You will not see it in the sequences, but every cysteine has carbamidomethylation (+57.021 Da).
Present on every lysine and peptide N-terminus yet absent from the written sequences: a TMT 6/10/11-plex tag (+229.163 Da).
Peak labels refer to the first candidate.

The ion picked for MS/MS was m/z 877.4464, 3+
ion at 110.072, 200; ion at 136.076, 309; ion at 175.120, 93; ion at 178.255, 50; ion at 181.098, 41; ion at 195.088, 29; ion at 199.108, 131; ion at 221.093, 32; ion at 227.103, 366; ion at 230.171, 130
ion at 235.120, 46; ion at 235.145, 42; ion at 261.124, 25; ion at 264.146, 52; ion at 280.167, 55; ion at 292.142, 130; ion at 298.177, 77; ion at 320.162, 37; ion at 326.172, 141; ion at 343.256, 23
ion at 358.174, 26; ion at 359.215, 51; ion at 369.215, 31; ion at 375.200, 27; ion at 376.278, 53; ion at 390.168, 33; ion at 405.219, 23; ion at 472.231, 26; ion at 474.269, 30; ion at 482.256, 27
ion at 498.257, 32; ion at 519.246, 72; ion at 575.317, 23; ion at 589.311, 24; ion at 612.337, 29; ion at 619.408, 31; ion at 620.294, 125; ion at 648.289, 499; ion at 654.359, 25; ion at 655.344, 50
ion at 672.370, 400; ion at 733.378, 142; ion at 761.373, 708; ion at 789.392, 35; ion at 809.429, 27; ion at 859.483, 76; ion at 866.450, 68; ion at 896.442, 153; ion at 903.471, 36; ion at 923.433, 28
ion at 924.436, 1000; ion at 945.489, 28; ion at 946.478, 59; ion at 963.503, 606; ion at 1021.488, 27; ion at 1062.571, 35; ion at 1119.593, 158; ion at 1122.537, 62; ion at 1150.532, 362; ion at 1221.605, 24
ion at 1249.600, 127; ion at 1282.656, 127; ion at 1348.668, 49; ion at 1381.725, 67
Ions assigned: y1 +R at 175.120 | y3 +AE at 375.200 | y4 +V at 474.269 | y5 +T at 575.317 | y6 +P at 672.370 | y7 +H at 809.429 | y7++ at 405.219 | y8 +G at 866.450 | y9 +P at 963.503 | y9++ at 482.256 | y10 +V at 1062.571 | y11 +G at 1119.593 | y12 +Y at 1282.656 | y13 +V at 1381.725 | b1 +E at 359.215 | b2 +C at 519.246 | b3 +E at 648.289 | b4 +L at 761.373 | b5 +Y at 924.436 | b6 +P at 1021.488 | b7 +E at 1150.532 | b8 +V at 1249.600 | b9 +V at 1348.668 | y3-NH3 at 358.174 | y6-H2O at 654.359 | y6-NH3 at 655.344 | y9-H2O at 945.489 | y9-NH3 at 946.478 | a3 at 620.294 | a4 at 733.378 | a5 at 896.442 | a7 at 1122.537 | a8 at 1221.605 | internal-PT-H2O at 181.098 | internal-GH at 195.088 | internal-PT at 199.108 | internal-YG at 221.093 | internal-PE at 227.103 | internal-HP at 235.120 | internal-YP at 261.124 | internal-PTV-H2O at 280.167 | internal-PGH at 292.142 | internal-PTV at 298.177 | internal-VYG at 320.162 | internal-PEV at 326.172 | internal-PTVA at 369.215 | internal-YPE at 390.168 | internal-PTVAE at 498.257 | internal-PGHPTV at 589.311 | Imm-H at 110.072 | Imm-Y at 136.076 | cleaved tag at 230.171
Best candidate: ECELYPEVVYGVPGHPTVAER (prob. 99%)
Modifications: only the fixed ones; Chemical formula: C115[13C]4H181N28[15N]O36S; Calculated mass: 2629.3049 Da; Mass error: +4.7 ppm; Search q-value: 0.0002; Protein: MazG family protein (Dhaf_0134, B8FZC0); Species: Desulfitobacterium hafniense; Residues the ladder does not order: A19-E20

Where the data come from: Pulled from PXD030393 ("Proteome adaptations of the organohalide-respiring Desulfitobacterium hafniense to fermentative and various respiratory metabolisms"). Origin (species): Desulfitobacterium hafniense DCB-2. The protease here was trypsin. Run on Orbitrap Fusion Lumos, fragmented with HCD.